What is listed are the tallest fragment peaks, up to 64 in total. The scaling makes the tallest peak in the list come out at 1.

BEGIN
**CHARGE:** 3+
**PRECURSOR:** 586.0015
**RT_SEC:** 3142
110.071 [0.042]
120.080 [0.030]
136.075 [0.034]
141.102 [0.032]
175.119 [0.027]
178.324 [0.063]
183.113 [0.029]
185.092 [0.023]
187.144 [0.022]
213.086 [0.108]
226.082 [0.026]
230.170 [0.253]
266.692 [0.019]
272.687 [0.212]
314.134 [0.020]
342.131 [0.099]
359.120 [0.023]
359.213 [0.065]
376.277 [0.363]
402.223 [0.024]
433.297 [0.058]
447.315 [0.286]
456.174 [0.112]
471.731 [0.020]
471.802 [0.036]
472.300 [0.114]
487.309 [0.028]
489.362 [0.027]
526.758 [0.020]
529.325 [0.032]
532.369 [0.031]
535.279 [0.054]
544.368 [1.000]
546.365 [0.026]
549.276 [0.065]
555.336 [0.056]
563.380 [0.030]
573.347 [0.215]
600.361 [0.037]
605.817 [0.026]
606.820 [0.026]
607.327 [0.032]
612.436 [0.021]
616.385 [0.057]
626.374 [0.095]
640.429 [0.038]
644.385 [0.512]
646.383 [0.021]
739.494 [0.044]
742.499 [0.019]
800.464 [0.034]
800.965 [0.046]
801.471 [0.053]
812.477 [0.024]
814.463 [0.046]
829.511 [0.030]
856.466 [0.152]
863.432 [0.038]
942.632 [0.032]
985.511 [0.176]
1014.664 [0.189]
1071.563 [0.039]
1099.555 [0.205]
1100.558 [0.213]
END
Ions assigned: 376.28 = y1+ | 447.32 = y2+ | 544.37 = y3+ | 272.69 = y3++ | 359.21 = b1+ | 472.30 = b2+ | 573.35 = b3+ | 644.39 = b4+ | 856.47 = b6+ | 985.51 = b7+ | 1099.56 = b8+ | 640.43 = y4-NH3+ | 555.34 = b3-H2O+ | 626.37 = b4-H2O+ | 616.39 = a4+ | 1071.56 = a8+ | 185.09 = int(PD-CO) | 213.09 = int(PD) | 342.13 = int(PDE) | 359.12 = int(DEN) | 456.17 = int(PDEN) | 230.17 = whole tag | 1100.56 = b8+ isotope
Possible sequences: {"(+229.16)-ELTAPDENIPAK(+229.16)": "very strong, 99%"}
Modified residues: a TMT 6/10/11-plex tag on the N-terminus and a TMT 6/10/11-plex tag on K12
Molecular formula: C72[13C]8H132N16[15N]2O25
Mass error: +0.4 ppm
Backbone bonds with an ion: 10 of 11
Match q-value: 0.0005
From protein: DNA topoisomerase 1 (TOP1, P11387)
Location: 604-615
Neutral mass: 1754.983 Da
Order taken from the database: P5-D6

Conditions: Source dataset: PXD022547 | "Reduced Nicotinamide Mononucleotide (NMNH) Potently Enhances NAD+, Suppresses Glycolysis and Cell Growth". Sample from Homo sapiens. Sample details: material: cultured cells. Digestion of the proteins employed trypsin. Mass spectrometer Orbitrap Fusion Lumos, fragmentation HCD.